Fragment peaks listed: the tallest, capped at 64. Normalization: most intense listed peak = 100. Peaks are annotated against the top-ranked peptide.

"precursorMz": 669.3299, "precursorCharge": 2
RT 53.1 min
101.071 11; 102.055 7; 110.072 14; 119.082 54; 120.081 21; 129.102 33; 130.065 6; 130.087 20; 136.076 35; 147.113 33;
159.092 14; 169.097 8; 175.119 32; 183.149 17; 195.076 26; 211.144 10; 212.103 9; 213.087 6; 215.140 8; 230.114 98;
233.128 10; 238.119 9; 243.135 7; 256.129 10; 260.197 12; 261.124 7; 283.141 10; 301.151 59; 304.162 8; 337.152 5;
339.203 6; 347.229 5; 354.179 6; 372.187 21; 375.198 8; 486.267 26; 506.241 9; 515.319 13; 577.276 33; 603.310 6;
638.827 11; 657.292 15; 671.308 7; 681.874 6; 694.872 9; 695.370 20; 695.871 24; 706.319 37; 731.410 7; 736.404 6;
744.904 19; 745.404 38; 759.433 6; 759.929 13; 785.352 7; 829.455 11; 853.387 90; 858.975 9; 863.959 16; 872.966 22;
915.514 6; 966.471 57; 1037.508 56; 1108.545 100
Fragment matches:
175.119 → y1
304.162 → y2
375.198 → y3
506.241 → y4
577.276 → y5
706.319 → y6
853.387 → y7
966.471 → y8
1037.508 → y9
1108.545 → y10
230.114 → b2
301.151 → b3
372.187 → b4
212.103 → b2-H2O
213.087 → b2-NH3
283.141 → b3-H2O
354.179 → b4-H2O
101.071 → immonium Q
102.055 → immonium E
120.081 → immonium F
Best candidate: TQAALFEAMAER
Conf.: 99%
Error: +0.5 ppm
Share of listed intensity explained: 51%
Backbone bonds with an ion: 10 of 11
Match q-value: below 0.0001
Observed mass: 1336.645 Da

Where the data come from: Taxon: Maribacter sp. MAR_2009_72. Protease used: trypsin. Spectra from Q Exactive HF, fragmentation method HCD.